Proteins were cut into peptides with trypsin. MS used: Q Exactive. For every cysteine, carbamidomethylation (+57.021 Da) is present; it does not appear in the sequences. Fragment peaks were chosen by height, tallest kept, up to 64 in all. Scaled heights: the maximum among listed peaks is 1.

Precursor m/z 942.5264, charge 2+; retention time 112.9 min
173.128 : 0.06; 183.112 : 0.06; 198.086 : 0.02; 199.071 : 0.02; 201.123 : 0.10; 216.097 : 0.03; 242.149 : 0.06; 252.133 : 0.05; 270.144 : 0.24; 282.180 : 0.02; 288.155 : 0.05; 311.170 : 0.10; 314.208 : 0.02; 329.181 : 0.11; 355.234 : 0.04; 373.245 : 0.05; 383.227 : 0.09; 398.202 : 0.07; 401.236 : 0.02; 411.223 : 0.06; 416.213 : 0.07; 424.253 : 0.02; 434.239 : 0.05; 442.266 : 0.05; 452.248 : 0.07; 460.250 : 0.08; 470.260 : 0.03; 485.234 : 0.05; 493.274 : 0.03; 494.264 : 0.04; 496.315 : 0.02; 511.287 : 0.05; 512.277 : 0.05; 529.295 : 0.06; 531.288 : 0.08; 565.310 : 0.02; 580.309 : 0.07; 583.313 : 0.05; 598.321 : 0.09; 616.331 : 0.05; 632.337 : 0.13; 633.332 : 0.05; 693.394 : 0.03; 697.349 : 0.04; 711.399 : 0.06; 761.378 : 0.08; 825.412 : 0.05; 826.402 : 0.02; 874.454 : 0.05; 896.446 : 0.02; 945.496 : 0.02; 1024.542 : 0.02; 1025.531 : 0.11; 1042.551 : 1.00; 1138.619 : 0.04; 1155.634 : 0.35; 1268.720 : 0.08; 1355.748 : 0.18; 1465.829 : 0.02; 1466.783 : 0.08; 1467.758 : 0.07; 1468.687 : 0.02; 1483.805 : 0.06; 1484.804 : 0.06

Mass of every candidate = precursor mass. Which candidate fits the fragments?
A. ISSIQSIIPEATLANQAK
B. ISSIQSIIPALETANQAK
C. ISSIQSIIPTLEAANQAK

The answer is B.

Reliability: 99%
Assignments:
- y4, 460.250
- y5, 531.288
- y6, 632.337
- y7, 761.378
- y8, 874.454
- y9, 945.496
- y10, 1042.551
- y11, 1155.634
- y12, 1268.720
- y13, 1355.748
- y14, 1483.805
- b2, 201.123
- b3, 288.155
- b4, 401.236
- b5, 529.295
- b6, 616.331
- y3-NH3, 329.181
- y10-H2O, 1024.542
- y10-NH3, 1025.531
- y11-NH3, 1138.619
- y14-NH3, 1466.783
- b2-H2O, 183.112
- b3-H2O, 270.144
- b4-H2O, 383.227
- b5-H2O, 511.287
- b6-H2O, 598.321
- b7-H2O, 711.399
- a2, 173.128
- a4, 373.245
- QS-H2O internal, 198.086
- QS internal, 216.097
- IQ internal, 242.149
- IPA internal, 282.180
- SII internal, 314.208
- PALE internal, 411.223
- SSIQ internal, 416.213
- IQSI internal, 442.266
- y14 iso1, 1484.804